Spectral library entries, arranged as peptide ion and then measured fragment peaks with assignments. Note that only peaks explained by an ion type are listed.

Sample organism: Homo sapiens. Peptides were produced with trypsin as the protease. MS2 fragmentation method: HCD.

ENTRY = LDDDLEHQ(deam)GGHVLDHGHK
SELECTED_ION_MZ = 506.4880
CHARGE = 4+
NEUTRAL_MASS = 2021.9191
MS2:
[102.055, 23.1] Imm-E
[110.072, 100.0] Imm-H
[129.102, 56.0] y_1-H2O
[130.086, 34.1] y_1-NH3
[147.113, 53.3] y_1
[201.123, 39.3] a_2
[203.066, 22.7] int DD-CO
[209.140, 12.8] int HV-CO
[229.118, 25.3] b_2
[231.061, 27.4] int DD
[237.135, 22.3] int HV
[284.172, 13.5] y_2
[346.088, 38.4] int DDD
[478.252, 32.6] y_4
[593.280, 30.7] y_5
[598.945, 23.3] y_16³⁺
[637.286, 62.7] y_17³⁺
[661.822, 31.5] y_12²⁺
[706.364, 32.8] y_6
[726.343, 19.9] y_13²⁺
[805.431, 14.4] y_7
Confidence: firm, 99%

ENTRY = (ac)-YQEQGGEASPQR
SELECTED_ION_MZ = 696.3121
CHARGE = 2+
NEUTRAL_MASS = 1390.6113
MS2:
[101.071, 5.9] Imm-Q
[136.076, 10.9] Imm-Y
[175.119, 7.8] y_1
[178.086, 69.6] a_1
[258.108, 7.4] int QE
[306.144, 12.4] a_2
[316.129, 19.9] b_2-H2O
[334.139, 41.5] b_2
[383.202, 8.5] y_3-NH3
[400.229, 25.6] y_3
[446.153, 3.3] b_3-NH3
[463.181, 17.2] b_3
[487.261, 18.9] y_4
[558.299, 21.5] y_5
[584.772, 5.1] y_11-H2O²⁺
[687.802, 2.9] parent-NH3²⁺
[744.361, 16.4] y_7
[801.384, 78.3] y_8
[912.421, 12.7] y_9-NH3
[929.441, 56.2] y_9
[1040.478, 7.6] y_10-H2O
[1058.484, 100.0] y_10
[1169.514, 16.3] y_11-NH3
[1186.549, 8.3] y_11
Confidence: firm, 99%

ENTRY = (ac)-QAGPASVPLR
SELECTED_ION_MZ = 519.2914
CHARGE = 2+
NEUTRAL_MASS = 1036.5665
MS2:
[127.086, 2.8] int GP-CO
[141.102, 3.4] int PA-CO
[143.082, 11.8] a_1
[155.082, 4.4] int GP
[169.098, 3.7] int PA
[175.119, 8.6] y_1
[214.119, 16.0] a_2
[224.103, 13.5] b_2-H2O
[225.087, 11.1] b_2-NH3
[226.117, 3.1] int AGP
[242.114, 12.4] b_2
[281.122, 2.2] b_3-H2O
[299.136, 7.9] b_3
[361.221, 3.6] y_7-H2O²⁺
[368.230, 9.5] y_3-NH3
[370.227, 22.9] y_7²⁺
[379.162, 5.4] b_4-NH3
[385.256, 29.7] y_3
[389.730, 2.1] y_8-H2O²⁺
[484.326, 11.5] y_4
[510.286, 24.9] parent-H2O²⁺
[571.357, 42.4] y_5
[642.393, 23.1] y_6
[739.446, 48.3] y_7
[796.468, 100.0] y_8
[867.504, 18.1] y_9
Confidence: firm, 99%

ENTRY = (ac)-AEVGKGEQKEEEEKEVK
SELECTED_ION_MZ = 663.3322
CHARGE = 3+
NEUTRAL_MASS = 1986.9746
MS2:
[102.055, 52.1] Imm-E
[114.055, 51.7] b_1
[129.102, 100.0] y_1-H2O
[130.086, 18.0] y_1-NH3
[147.113, 32.1] y_1
[186.124, 17.4] int GK
[243.098, 61.2] b_2
[246.181, 30.2] y_2
[259.094, 3.4] int EE
[314.171, 7.9] a_3
[315.130, 3.2] int GEQ
[342.167, 11.7] b_3
[357.213, 7.5] y_3-H2O
[375.226, 3.4] y_3
[399.187, 3.1] b_4
[582.633, 6.3] y_15³⁺
[657.660, 8.9] parent-NH3³⁺
[713.341, 5.7] b_7
[731.356, 11.9] y_12²⁺
[761.402, 7.9] y_6
[795.399, 6.7] y_13²⁺
[814.902, 3.1] y_14-H2O²⁺
[815.402, 7.7] y_14-NH3²⁺
[823.913, 27.9] y_14²⁺
[862.897, 7.8] b_15-H2O²⁺
[864.932, 5.4] y_15-NH3²⁺
[871.902, 8.7] b_15²⁺
[873.448, 19.8] y_15²⁺
[890.441, 9.3] y_7
[937.967, 4.9] y_16²⁺
[1019.489, 12.9] y_8
Confidence: firm, 99%